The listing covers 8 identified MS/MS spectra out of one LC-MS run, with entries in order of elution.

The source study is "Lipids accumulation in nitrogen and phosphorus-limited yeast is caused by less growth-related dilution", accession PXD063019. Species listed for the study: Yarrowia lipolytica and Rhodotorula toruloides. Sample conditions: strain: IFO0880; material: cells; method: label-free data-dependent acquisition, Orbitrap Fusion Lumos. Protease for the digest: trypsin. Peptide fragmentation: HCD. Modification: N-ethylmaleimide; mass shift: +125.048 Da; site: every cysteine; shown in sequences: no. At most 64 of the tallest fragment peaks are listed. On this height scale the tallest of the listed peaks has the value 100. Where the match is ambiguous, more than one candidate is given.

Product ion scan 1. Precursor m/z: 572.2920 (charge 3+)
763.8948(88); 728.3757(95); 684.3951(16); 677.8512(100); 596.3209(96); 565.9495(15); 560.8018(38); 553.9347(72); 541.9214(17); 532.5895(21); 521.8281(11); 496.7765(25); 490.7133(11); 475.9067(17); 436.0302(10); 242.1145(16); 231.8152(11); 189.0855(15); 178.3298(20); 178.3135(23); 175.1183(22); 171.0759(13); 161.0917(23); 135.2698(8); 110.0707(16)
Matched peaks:
mz,ion
161.0917,a2
171.0759,b2-18
175.1183,y1
189.0855,b2
242.1145,b3-18
496.7765,y10^2
560.8018,y11^2
596.3209,y12^2
677.8512,y13^2
728.3757,y14^2
763.8948,y15^2
Peptide matches:
1. TSATYAQAGNGRPPPAR	90%
Calculated mass: 1713.8547 Da | Cleavages seen: 7 of 16

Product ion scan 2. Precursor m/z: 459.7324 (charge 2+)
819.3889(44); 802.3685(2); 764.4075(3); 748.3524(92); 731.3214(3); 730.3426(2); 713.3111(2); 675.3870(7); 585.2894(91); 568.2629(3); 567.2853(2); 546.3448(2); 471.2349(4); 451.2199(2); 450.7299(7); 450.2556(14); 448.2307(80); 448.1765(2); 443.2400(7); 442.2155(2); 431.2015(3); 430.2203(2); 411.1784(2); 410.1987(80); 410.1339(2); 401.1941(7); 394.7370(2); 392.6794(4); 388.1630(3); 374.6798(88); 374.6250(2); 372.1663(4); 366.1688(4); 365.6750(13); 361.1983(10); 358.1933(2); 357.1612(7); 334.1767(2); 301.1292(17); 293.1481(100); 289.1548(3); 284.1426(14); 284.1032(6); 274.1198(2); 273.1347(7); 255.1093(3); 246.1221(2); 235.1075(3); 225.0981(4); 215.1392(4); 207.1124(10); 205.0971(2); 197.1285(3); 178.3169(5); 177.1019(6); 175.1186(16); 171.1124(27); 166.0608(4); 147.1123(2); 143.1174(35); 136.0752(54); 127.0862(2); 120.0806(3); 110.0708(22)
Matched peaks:
mz,ion
110.0708,immonium H
136.0752,immonium Y
143.1174,a2
171.1124,b2
175.1186,y1
207.1124,internal AY-28
225.0981,internal HS
235.1075,internal AY
246.1221,internal SW-28
273.1347,internal YH-28
274.1198,internal SW
284.1426,y4-18^2
293.1481,y4^2
301.1292,internal YH
334.1767,b3
361.1983,y2
365.6750,y5-18^2
366.1688,y5-17^2
372.1663,internal AYH
374.6798,y5^2
388.1630,internal YHS
401.1941,y6-18^2
410.1987,y6^2
411.1784,internal HSW
430.2203,y3-18
431.2015,y3-17
443.2400,a4
448.2307,y3
450.7299,parent-18^2
451.2199,parent-17^2
471.2349,b4
568.2629,y4-17
585.2894,y4
730.3426,y5-18
731.3214,y5-17
748.3524,y5
802.3685,y6-17
819.3889,y6
Peptide matches:
1. VAYHSWR	99%
Calculated mass: 917.4508 Da | Cleavages seen: 6 of 6

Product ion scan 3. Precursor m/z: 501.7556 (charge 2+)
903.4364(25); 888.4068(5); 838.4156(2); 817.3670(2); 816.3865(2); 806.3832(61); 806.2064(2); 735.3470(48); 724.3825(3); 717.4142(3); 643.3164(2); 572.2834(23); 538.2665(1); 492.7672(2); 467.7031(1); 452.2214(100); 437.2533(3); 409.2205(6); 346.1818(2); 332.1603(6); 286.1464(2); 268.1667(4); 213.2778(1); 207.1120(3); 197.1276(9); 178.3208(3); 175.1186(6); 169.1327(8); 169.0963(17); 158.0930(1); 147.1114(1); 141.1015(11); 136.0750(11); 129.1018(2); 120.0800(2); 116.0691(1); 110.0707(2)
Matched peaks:
mz,ion
136.0750,immonium Y
141.1015,internal PA-28
158.0930,y1-17
169.0963,internal PA
169.1327,a2
175.1186,y1
197.1276,b2
268.1667,b3
332.1603,internal PAY
409.2205,y3
452.2214,y7^2
572.2834,y4
735.3470,y5
806.3832,y6
903.4364,y7
Peptide matches:
1. VPAYYAYR	99%
Calculated mass: 1001.4971 Da | Cleavages seen: 6 of 7

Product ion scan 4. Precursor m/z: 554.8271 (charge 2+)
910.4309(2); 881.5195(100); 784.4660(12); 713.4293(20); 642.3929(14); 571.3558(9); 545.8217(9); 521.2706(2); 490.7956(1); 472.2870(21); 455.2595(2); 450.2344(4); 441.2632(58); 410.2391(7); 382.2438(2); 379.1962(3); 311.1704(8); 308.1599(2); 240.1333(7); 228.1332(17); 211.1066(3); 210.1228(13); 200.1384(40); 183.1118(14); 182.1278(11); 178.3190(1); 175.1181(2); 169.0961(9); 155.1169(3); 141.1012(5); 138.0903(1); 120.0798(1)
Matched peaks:
mz,ion
141.1012,internal PA-28
169.0961,internal PA
175.1181,y1
200.1384,a2
210.1228,b2-18
211.1066,b2-17
228.1332,b2
240.1333,internal PAA
308.1599,b3-17
311.1704,internal PAAA
379.1962,b4-17
410.2391,internal PAAAV
441.2632,y9^2
450.2344,b5-17
455.2595,y4-17
472.2870,y4
490.7956,y10^2
521.2706,b6-17
545.8217,parent-18^2
571.3558,y5
642.3929,y6
713.4293,y7
784.4660,y8
881.5195,y9
Peptide matches:
1. QVPAAAVPSLR	99%
Calculated mass: 1107.6400 Da | Cleavages seen: 8 of 10

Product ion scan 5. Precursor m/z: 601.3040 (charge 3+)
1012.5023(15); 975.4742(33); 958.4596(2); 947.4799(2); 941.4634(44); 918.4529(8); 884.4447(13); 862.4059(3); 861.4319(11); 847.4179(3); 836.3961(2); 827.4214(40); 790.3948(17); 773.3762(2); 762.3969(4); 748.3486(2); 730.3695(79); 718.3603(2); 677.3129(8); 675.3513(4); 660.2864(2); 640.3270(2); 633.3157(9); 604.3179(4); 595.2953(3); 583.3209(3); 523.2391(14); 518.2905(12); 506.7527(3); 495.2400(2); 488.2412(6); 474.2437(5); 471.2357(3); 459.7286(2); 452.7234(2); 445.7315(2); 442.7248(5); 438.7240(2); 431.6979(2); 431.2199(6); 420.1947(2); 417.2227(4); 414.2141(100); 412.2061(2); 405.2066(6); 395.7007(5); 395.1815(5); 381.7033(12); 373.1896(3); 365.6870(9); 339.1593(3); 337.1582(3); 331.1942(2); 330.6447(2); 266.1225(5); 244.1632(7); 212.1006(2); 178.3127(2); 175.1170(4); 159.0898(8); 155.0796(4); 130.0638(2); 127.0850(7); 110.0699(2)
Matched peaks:
mz,ion
110.0699,immonium H
127.0850,internal PG-28
155.0796,internal PG
159.0898,immonium W
175.1170,y1
212.1006,internal GGP
266.1225,internal HQ
330.6447,b6-17^2
337.1582,internal AHQ
339.1593,b6^2
365.6870,y6^2
395.1815,b3
395.7007,b7^2
405.2066,y3
414.2141,y7^2
420.1947,internal HQPG
431.2199,b8^2
442.7248,y8^2
459.7286,b9^2
471.2357,y9^2
488.2412,b10^2
495.2400,a4
506.7527,y10^2
518.2905,y4
523.2391,b4
595.2953,parent-18^3
633.3157,y5
640.3270,y13^2
660.2864,b6-17
677.3129,b6
730.3695,y6
762.3969,a7
773.3762,b7-17
790.3948,b7
827.4214,y7
861.4319,b8
884.4447,y8
918.4529,b9
941.4634,y9
947.4799,a10
975.4742,b10
1012.5023,y10
Peptide matches:
1. WAHQPGLAGGPPDLTER	99%
Calculated mass: 1800.8907 Da | Cleavages seen: 12 of 16

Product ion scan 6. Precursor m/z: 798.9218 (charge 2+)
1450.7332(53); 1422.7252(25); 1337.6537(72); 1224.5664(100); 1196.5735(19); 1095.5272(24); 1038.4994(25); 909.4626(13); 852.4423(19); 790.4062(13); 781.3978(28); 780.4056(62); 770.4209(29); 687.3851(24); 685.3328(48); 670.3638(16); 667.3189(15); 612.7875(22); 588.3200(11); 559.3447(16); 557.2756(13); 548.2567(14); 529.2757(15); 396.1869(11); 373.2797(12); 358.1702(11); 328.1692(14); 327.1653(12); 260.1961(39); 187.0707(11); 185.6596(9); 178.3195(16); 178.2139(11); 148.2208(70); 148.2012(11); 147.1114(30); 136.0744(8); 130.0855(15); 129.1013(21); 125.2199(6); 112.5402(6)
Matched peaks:
mz,ion
129.1013,y1-18
130.0855,y1-17
136.0744,immonium Y
147.1114,y1
187.0707,internal GE
260.1961,y2
373.2797,y3
548.2567,b11^2
559.3447,y5
588.3200,b6
612.7875,b12^2
670.3638,y6-18
790.4062,parent-17^2
852.4423,b8
909.4626,b9
1038.4994,b10
1095.5272,b11
1196.5735,a12
1224.5664,b12
1337.6537,b13
1422.7252,y14-18
1450.7332,b14
Peptide matches:
1. RGGFVATYGEGELLK	99%
Calculated mass: 1595.8308 Da | Cleavages seen: 8 of 14

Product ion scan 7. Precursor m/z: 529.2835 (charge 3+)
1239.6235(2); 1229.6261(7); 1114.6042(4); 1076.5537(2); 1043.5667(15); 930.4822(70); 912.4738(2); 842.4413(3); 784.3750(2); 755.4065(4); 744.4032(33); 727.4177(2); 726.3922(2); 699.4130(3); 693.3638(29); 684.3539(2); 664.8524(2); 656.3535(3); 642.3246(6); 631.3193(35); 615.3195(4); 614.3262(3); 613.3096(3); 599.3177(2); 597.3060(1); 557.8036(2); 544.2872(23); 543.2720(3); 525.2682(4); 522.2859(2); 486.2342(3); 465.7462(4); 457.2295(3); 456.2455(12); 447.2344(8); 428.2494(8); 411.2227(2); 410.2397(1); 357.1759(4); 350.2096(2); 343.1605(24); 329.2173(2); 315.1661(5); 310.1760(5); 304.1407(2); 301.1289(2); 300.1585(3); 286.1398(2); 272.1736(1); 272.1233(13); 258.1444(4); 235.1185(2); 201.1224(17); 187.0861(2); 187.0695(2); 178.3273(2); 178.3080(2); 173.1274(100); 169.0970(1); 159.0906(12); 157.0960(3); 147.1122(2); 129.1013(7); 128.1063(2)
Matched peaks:
mz,ion
129.1013,y1-18
147.1122,y1
157.0960,internal GV
159.0906,immonium W
173.1274,a2
187.0695,internal DA
201.1224,b2
235.1185,internal PH
258.1444,b3
272.1233,internal GVD
286.1398,internal VDA
301.1289,internal HY
310.1760,y2
343.1605,internal GVDA
447.2344,y3
457.2295,y7-17^2
465.7462,y7^2
486.2342,internal DAIW
522.2859,y8^2
525.2682,b6-18
543.2720,b6
544.2872,y4
557.8036,y9^2
613.3096,y5-18
615.3195,y10^2
631.3193,y5
664.8524,y11^2
684.3539,y12-18^2
693.3638,y12^2
726.3922,y6-18
744.4032,y6
842.4413,b8
912.4738,y7-18
930.4822,y7
1043.5667,y8
1114.6042,y9
1229.6261,y10
Peptide matches:
1. SLGVDAIWLSPHYK	99%
Calculated mass: 1584.8300 Da | Cleavages seen: 12 of 13

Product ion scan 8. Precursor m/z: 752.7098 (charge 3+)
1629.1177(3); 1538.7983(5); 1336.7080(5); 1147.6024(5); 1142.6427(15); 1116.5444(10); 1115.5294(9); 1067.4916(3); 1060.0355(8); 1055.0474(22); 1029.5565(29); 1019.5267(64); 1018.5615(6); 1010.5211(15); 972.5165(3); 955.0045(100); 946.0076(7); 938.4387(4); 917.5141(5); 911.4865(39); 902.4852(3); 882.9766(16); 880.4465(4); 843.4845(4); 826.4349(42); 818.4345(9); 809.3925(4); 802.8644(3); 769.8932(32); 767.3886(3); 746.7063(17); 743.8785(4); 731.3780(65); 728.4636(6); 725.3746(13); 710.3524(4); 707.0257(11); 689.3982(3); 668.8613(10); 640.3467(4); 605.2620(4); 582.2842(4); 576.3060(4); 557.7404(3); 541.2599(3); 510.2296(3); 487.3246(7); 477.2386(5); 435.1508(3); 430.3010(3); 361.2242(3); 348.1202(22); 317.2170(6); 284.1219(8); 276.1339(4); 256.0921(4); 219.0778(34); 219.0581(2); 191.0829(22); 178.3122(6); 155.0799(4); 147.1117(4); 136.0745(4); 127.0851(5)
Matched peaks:
mz,ion
147.1117,y1
155.0799,b2-64
191.0829,a2
219.0778,b2
284.1219,b3-64
317.2170,y3
348.1202,b3
430.3010,y4
435.1508,b4
487.3246,y5
541.2599,b6-64
557.7404,b11^2
605.2620,b6
640.3467,y12^2
668.8613,y13^2
728.4636,y7
731.3780,parent-64^3
746.7063,parent-18^3
769.8932,y15^2
826.4349,y16^2
843.4845,y8
882.9766,y17^2
902.4852,y18-18^2
911.4865,y18^2
946.0076,y19-18^2
955.0045,y19^2
1010.5211,y20-18^2
1019.5267,y20^2
1029.5565,y10
1055.0474,y21^2
1142.6427,y11
1336.7080,y13
1538.7983,y15
Peptide matches:
1. M[Oxidation]AESGLLSDGHLGEDLQGLGLK	99%
Calculated mass: 2255.1104 Da | Cleavages seen: 17 of 21